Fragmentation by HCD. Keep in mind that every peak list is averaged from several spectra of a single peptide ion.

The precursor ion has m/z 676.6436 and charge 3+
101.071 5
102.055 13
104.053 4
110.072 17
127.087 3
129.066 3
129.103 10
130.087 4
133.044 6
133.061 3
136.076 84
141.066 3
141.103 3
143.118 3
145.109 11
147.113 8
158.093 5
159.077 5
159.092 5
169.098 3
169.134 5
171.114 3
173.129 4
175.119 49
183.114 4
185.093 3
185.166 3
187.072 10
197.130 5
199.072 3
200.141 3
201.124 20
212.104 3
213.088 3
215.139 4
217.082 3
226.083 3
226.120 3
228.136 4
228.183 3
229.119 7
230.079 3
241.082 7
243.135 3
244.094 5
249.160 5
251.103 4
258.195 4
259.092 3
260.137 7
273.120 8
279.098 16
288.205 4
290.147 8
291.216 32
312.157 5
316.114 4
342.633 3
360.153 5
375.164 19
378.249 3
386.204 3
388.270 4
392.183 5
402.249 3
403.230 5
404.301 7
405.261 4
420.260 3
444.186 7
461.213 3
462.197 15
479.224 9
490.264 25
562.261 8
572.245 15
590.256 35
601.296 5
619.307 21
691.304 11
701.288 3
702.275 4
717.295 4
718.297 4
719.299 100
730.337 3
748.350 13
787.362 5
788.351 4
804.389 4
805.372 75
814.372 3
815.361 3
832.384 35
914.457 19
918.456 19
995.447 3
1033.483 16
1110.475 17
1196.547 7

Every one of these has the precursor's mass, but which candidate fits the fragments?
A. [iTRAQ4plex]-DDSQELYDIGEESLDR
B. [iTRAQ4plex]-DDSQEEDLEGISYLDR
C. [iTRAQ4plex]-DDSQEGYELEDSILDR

Answer: A, [iTRAQ4plex]-DDSQELYDIGEESLDR.

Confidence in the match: 0.99
Matched peaks: [(101.071, "immonium Q"), (102.055, "immonium E"), (136.076, "immonium Y"), (143.118, "internal IG-CO"), (145.109, "whole tag"), (158.093, "y1-NH3"), (159.077, "internal GE-CO"), (171.114, "internal IG"), (173.129, "internal SL-CO"), (175.119, "y1"), (183.114, "internal SL-H2O"), (187.072, "internal GE"), (199.072, "internal ES-H2O"), (201.124, "internal SL"), (215.139, "internal EL-CO"), (217.082, "internal ES"), (229.119, "internal DI"), (241.082, "internal EE-H2O"), (243.135, "internal EL"), (251.103, "internal YD-CO"), (259.092, "internal EE"), (260.137, "b1"), (273.120, "y2-NH3"), (279.098, "internal YD"), (290.147, "y2"), (316.114, "internal GEE"), (375.164, "b2"), (386.204, "y3-NH3"), (392.183, "internal LYD"), (403.230, "y3"), (444.186, "b3-H2O"), (462.197, "b3"), (490.264, "y4"), (562.261, "a4"), (572.245, "b4-H2O"), (590.256, "b4"), (601.296, "y5-H2O"), (619.307, "y5"), (691.304, "a5"), (701.288, "b5-H2O"), (702.275, "b5-NH3"), (719.299, "b5"), (730.337, "y6-H2O"), (748.350, "y6"), (787.362, "y7-H2O"), (788.351, "y7-NH3"), (804.389, "a6"), (805.372, "y7"), (814.372, "b6-H2O"), (815.361, "b6-NH3"), (832.384, "b6"), (918.456, "y8"), (995.447, "b7"), (1033.483, "y9"), (1110.475, "b8"), (1196.547, "y10")]